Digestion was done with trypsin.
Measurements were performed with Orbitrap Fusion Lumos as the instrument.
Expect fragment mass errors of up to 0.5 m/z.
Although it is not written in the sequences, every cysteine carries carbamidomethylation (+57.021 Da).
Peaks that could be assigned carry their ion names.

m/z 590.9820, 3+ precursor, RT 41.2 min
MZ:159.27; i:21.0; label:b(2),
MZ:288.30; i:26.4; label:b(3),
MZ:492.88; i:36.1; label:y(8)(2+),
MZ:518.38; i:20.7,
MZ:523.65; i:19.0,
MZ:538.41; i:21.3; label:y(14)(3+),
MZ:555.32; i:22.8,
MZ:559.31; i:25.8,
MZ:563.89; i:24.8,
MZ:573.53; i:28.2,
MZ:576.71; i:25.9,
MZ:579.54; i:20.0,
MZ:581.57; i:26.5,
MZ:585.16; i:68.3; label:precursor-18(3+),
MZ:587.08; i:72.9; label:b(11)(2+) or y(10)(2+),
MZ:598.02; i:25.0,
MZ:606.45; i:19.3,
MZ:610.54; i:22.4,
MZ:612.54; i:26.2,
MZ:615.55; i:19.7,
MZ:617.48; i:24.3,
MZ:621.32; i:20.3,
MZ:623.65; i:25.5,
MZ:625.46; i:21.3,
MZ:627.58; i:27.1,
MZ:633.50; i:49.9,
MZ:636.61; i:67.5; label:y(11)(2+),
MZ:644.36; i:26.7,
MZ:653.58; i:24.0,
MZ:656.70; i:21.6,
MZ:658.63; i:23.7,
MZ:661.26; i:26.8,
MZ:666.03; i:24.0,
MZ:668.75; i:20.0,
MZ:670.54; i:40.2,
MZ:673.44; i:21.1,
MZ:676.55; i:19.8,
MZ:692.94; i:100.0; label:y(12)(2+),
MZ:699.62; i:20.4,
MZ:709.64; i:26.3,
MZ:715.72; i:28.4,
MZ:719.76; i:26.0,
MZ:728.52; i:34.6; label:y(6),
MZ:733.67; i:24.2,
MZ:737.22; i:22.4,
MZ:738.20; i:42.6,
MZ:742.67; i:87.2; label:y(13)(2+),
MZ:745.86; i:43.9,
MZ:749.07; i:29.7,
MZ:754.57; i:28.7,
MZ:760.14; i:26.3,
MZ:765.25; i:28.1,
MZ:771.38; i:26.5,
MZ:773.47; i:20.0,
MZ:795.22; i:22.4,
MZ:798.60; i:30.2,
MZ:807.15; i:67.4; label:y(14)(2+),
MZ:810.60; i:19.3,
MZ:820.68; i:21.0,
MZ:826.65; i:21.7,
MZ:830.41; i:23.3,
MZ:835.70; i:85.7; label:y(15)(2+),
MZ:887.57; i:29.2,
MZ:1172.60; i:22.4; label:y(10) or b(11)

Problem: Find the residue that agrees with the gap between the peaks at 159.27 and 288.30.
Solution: A difference of 129.03 is observed; it matches glutamate (E), residue mass 129.04.

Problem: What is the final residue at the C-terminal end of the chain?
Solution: K (lysine).

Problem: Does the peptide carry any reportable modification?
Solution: No modification to report.

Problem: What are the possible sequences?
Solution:
1. TGEVIVTSKKESSFMK (prob. 98%)

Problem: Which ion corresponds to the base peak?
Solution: You are looking at y(12)(2+) at m/z 692.94, which corresponds to the last 12 residues (IVTSKKESSFMK), charge 2+.